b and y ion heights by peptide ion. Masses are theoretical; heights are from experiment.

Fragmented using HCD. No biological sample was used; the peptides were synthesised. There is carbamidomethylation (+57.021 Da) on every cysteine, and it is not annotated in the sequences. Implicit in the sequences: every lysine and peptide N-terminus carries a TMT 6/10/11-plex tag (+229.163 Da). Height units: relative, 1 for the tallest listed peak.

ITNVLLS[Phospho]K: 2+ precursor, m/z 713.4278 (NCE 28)
343.254	0.890 (b1)
376.276	1.000 (y1)
444.302	0.290 (b2)
543.274	0.130 (y2)
657.413	0.710 (b4)
769.442	0.080 (y4)
770.497	0.580 (b5)
883.581	0.240 (b6)
1083.601	0.160 (y7)

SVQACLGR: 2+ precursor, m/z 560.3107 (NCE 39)
175.119	0.770 (y1)
232.140	0.170 (y2)
317.202	0.550 (b1)
345.224	0.170 (y3)
416.271	0.450 (b2)
505.255	0.150 (y4)
544.329	0.910 (b3)
576.292	0.310 (y5)
615.366	0.950 (b4)
704.351	0.400 (y6)
775.397	1.000 (b5)
803.419	0.460 (y7)
888.481	0.250 (b6)
945.503	0.320 (b7)

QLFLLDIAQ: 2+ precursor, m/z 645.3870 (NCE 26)
147.076	0.310 (y1)
218.114	0.280 (y2)
331.198	0.020 (y3)
358.229	0.010 (b1)
446.225	0.010 (y4)
471.313	0.030 (b2)
618.381	0.130 (b3)
731.465	0.250 (b4)
844.549	0.160 (b5)
959.576	1.000 (b6)
1072.660	0.440 (b7)
1143.698	0.450 (b8)

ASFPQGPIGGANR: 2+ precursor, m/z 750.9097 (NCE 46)
175.119	0.450 (y1)
289.162	0.060 (y2)
301.207	0.820 (b1)
360.199	0.030 (y3)
388.239	1.000 (b2)
417.220	0.090 (y4)
435.233	0.050 (y9^2)
474.242	0.170 (y5)
535.308	0.790 (b3)
587.326	0.030 (y6)
632.361	0.040 (b4)
684.379	0.120 (y7)
741.400	0.200 (y8)
760.419	0.170 (b5)
817.441	0.260 (b6)
869.459	0.050 (y9)
966.512	0.250 (y10)
1113.580	0.040 (y11)
1200.612	0.050 (y12)

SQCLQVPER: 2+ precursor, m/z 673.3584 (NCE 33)
175.119	0.680 (y1)
317.202	0.200 (b1)
401.214	0.440 (y3)
445.261	0.140 (b2)
500.283	0.120 (y4)
605.291	0.240 (b3)
628.341	0.140 (y5)
718.376	0.290 (b4)
741.425	0.120 (y6)
846.434	1.000 (b5)
901.456	0.170 (y7)
945.503	0.970 (b6)
1029.515	0.210 (y8)
1171.598	0.310 (b8)